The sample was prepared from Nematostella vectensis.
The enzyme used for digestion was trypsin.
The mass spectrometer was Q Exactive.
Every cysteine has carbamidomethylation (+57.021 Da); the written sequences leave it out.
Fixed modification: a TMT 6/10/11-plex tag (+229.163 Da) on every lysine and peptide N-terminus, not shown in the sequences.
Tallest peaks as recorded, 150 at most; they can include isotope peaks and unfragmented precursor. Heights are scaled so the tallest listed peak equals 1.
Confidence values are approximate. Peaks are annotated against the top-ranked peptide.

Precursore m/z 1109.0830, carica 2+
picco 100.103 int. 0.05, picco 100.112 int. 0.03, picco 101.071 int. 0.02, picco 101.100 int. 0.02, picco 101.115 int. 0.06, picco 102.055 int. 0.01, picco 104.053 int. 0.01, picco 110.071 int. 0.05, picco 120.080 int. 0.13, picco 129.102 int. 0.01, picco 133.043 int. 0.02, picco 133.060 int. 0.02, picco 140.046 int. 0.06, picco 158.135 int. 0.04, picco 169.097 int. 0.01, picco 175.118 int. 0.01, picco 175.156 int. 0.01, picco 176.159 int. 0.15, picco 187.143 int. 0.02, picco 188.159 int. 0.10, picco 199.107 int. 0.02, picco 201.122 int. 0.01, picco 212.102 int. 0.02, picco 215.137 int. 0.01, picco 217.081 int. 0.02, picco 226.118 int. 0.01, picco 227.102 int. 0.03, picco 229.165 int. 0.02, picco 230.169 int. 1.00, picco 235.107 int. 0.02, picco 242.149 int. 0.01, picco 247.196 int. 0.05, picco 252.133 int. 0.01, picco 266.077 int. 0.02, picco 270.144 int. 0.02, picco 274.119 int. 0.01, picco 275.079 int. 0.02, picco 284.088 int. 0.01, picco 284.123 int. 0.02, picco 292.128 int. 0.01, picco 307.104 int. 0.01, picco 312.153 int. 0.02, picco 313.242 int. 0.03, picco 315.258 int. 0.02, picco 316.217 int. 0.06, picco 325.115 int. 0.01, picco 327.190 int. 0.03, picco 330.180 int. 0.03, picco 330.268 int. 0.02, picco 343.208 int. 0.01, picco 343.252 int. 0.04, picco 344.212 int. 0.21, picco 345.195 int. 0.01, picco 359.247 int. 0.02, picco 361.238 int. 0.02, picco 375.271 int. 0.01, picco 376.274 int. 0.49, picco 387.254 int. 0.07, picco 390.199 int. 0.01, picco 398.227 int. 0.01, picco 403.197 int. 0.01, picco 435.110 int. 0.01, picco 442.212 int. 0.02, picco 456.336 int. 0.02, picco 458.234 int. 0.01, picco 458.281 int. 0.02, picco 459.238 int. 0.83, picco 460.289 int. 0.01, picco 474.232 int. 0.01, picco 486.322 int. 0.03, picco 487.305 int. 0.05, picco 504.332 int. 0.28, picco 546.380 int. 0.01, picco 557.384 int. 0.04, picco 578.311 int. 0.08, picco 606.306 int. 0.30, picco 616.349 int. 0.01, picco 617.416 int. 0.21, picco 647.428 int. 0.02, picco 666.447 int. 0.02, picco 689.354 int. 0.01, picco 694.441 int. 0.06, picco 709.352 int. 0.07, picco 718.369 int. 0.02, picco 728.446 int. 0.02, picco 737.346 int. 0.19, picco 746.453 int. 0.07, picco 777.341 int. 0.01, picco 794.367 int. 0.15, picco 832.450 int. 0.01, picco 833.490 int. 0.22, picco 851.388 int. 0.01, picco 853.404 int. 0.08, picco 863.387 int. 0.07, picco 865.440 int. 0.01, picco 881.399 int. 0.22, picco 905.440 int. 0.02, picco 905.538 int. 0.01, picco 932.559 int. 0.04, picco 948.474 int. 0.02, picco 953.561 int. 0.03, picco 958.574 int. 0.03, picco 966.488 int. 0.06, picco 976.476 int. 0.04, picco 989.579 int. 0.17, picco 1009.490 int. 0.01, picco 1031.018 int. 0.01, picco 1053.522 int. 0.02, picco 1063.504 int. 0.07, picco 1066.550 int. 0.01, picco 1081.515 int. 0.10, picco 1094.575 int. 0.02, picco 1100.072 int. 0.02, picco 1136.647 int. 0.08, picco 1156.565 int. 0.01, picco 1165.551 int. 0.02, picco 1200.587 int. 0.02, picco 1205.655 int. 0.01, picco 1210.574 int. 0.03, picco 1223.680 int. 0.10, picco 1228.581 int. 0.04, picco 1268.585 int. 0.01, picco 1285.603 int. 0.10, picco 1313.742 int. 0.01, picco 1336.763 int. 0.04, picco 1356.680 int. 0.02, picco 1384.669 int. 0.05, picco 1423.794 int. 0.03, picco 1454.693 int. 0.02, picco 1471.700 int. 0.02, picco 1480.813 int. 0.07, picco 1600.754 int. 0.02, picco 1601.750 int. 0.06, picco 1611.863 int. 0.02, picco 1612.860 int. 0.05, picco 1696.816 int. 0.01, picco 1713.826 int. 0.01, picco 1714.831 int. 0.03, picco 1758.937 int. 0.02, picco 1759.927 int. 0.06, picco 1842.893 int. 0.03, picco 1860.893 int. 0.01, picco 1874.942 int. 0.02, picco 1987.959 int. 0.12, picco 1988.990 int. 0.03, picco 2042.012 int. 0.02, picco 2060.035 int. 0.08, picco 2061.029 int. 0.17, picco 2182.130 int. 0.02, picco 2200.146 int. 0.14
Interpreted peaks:
  101.071 Imm-Q
  102.055 Imm-E
  104.053 Imm-M
  120.080 Imm-F
  201.122 internal SL
  217.081 internal SE
  230.169 whole tag
  235.107 internal SF
  242.149 internal LQ
  274.119 internal SFG-H2O
  292.128 internal SFG
  316.217 a1
  344.212 b1
  359.247 y1-NH3
  376.274 y1
  442.212 b2-NH3
  459.238 b2
  486.322 y2-H2O
  487.305 y2-NH3
  504.332 y2
  578.311 a3
  606.306 b3
  617.416 y3
  709.352 a4
  728.446 y4-H2O
  737.346 b4
  746.453 y4
  777.341 b5-NH3
  794.367 b5
  833.490 y5
  853.404 a6
  863.387 b6-H2O
  881.399 b6
  932.559 y6
  976.476 b7-H2O
  989.579 y7
  1053.522 a8
  1063.504 b8-H2O
  1081.515 b8
  1100.072 precursor-H2O++
  1136.647 y8
  1200.587 a9
  1210.574 b9-H2O
  1223.680 y9
  1228.581 b9
  1268.585 b10-NH3
  1285.603 b10
  1336.763 y10
  1356.680 a11
  1384.669 b11
  1423.794 y11
  1471.700 b12
  1480.813 y12
  1600.754 b13
  1611.863 y13
  1696.816 b14-NH3
  1713.826 b14
  1758.937 y14
Putative IDs:
1. NDFMGSLSFGVSELQK, secure
Modifications: only the fixed ones; Formula: C93[13C]8H159N21[15N]2O30S; Calculated mass: 2216.1553 Da; Precursor error: -1.7 ppm; Intensity explained: 69%; Cleavages seen: 15 of 15; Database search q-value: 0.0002; Protein: protein kinase C (NEMVEDRAFT_v1g93932, A7RUL8)